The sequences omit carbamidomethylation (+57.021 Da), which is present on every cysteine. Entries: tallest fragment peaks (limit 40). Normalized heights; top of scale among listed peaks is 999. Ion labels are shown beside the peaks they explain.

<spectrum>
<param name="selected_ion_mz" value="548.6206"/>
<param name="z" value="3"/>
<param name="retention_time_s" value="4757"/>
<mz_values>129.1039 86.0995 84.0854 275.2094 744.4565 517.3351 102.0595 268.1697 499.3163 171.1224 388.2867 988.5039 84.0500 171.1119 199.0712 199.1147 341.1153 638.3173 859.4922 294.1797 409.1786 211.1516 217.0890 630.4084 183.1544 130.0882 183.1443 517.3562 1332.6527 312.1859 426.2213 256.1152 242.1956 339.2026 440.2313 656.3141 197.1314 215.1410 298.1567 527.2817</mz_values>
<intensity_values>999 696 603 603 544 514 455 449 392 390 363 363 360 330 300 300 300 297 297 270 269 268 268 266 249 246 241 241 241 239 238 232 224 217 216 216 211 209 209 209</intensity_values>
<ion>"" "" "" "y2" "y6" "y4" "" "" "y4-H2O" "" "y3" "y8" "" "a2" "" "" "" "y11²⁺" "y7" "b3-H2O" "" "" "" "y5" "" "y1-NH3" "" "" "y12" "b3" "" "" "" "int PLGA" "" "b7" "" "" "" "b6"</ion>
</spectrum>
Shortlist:
1. TPLGASEEDNIEIKK 99%
Mods: none; Elemental formula: C70H118N18O27; Calculated monoisotopic mass: 1642.8414 Da; Cleavages seen: 10 of 14; Source protein: Serine--tRNA ligase (serS, Q9ZJD9); Neutral mass: 1642.840 Da

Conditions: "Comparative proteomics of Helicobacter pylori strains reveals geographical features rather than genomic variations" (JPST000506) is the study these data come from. Sample conditions: organism: Helicobacter pylori. The peptides result from digestion with trypsin.